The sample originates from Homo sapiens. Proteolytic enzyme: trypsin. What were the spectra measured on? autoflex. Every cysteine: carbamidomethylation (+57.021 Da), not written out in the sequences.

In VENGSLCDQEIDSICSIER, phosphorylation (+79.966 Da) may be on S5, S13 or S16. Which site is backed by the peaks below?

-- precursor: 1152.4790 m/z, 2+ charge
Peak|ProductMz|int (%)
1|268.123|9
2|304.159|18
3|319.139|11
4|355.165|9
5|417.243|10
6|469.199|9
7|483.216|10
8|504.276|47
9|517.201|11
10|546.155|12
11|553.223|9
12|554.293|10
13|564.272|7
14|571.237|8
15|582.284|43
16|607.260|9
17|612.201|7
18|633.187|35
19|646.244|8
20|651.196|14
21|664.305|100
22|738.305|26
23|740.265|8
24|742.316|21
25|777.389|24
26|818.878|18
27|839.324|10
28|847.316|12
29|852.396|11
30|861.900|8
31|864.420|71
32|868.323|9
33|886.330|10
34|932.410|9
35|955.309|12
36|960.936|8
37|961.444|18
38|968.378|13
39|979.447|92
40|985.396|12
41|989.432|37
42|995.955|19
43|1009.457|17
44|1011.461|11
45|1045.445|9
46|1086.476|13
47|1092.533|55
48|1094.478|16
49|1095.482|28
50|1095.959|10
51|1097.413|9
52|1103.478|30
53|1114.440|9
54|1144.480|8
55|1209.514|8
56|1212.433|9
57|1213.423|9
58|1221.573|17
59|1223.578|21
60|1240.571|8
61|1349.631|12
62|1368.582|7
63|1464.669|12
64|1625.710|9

y(7) at 864.420, y(8) at 979.447 and y(9) at 1092.533 can be explained by S5 but not by S13. The ion evidence from y(5) at 664.305, y(7) at 864.420 and y(8) at 979.447 matches a modified S5 and not a modification on S16. S5 is the site: VENGS(+79.97)LCDQEIDSICSIER.

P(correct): 99%
Identified fragments: 304.16 = y(2), 417.24 = y(3), 469.20 = b(5)-H3PO4, 504.28 = y(4), 517.20 = int. LCDQ, 582.28 = b(6)-H3PO4, 664.31 = y(5), 742.32 = b(7)-H3PO4, 777.39 = y(6), 864.42 = y(7), 932.41 = y(16)-H3PO4²⁺, 961.44 = y(8)-H2O, 979.45 = y(8), 985.40 = b(9)-H3PO4, 989.43 = y(17)-H3PO4²⁺, 1092.53 = y(9), 1103.48 = precursor-H3PO4²⁺, 1114.44 = b(10)-H3PO4, 1221.57 = y(10), 1349.63 = y(11), 1464.67 = y(12)